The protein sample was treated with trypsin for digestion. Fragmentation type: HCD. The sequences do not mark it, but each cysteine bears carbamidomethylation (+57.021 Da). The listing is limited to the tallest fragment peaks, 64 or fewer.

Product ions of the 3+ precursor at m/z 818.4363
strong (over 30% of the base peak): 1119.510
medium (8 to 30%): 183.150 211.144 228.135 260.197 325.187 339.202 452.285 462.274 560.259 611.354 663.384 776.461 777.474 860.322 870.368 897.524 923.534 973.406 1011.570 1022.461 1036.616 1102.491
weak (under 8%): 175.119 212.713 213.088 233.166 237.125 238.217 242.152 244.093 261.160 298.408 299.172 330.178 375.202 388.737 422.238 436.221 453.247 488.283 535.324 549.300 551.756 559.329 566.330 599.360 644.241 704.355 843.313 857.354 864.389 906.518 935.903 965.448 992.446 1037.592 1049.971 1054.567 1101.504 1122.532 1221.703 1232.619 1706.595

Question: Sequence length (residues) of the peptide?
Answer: A total of 22 residues.

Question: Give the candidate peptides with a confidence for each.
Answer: {"PINPLQLFINALPGTCNNTDLK": 0.99}

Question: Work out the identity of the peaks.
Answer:
| m/z | ion |
|---|---|
| 260.197 | y2 +LK |
| 704.355 | y6 |
| 864.389 | y7 +C |
| 965.448 | y8 +T |
| 1022.461 | y9 +G |
| 1119.510 | y10 +P |
| 560.259 | y10²⁺ |
| 211.144 | b2 +PI |
| 325.187 | b3 +N |
| 422.238 | b4 +P |
| 535.324 | b5 +L |
| 663.384 | b6 +Q |
| 776.461 | b7 +L |
| 923.534 | b8 +F |
| 1036.616 | b9 +I |
| 1221.703 | b11 +NA |
| 1101.504 | y10-H2O |
| 1102.491 | y10-NH3 |
| 906.518 | b8-NH3 |
| 183.150 | a2 |
| 228.135 | internal IN |
| 233.166 | internal LF-CO |
| 242.152 | internal LQ |
| 261.160 | internal LF |
| 299.172 | internal INA |
| 339.202 | internal PLQ |
| 375.202 | internal FIN |
| 452.285 | internal PLQL |
| 453.247 | internal NPLQ |
| 488.283 | internal LFIN |
| 599.360 | internal PLQLF |

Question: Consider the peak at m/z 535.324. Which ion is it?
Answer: You are looking at b5 at m/z 535.324, which corresponds to the first 5 residues (PINPL), charge 1+.